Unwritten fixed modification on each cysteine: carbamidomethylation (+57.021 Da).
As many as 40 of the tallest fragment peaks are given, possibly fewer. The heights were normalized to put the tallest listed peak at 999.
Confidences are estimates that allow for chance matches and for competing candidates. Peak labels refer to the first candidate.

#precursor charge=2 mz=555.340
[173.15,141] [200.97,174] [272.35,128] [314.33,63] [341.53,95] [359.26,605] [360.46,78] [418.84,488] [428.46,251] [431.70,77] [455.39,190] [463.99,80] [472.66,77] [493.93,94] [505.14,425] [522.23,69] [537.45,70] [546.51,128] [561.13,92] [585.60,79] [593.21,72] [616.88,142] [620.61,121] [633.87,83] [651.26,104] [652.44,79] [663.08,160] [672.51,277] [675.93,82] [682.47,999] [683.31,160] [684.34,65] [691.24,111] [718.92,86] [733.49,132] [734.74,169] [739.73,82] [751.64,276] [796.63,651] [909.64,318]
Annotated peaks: [(272.35, "y2"), (359.26, "y3"), (585.60, "y5"), (682.47, "y6"), (796.63, "y7"), (909.64, "y8"), (314.33, "b3"), (428.46, "b4"), (751.64, "b7"), (620.61, "b6-H2O"), (733.49, "b7-H2O"), (173.15, "a2"), (455.39, "y4-NH3 or y8 2+"), (546.51, "prec-H2O 2+"), (683.31, "y6 13C")]
Putative peptide: SLLNPLLSPR
Confidence in the match: almost certain, 99%
Modifications: none | Chemical formula: C50H88N14O14 | Share of listed intensity explained: 56% | Bonds covered: 6 of 9 | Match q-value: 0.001 | Protein: Cytochrome P450 (GGE66_006472, A0A7X0A0D4) | Organism: Rhizobium leguminosarum

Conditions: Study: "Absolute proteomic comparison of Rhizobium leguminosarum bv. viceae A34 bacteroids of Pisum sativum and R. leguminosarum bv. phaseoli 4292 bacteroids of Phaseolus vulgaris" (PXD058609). Bacteroids purified from nodules, proteins acetone-precipitated, reduced, alkylated, digested with trypsin/Lys-C, spiked with Hi3 Phos B standard; nanoACQUITY UPLC 100 min gradient, LTQ-Orbitrap. Sample details: material: root nodule bacteroids. Protease used: trypsin. Spectra were recorded on LTQ Orbitrap using CID fragmentation. Expect fragment mass errors of up to 0.5 m/z.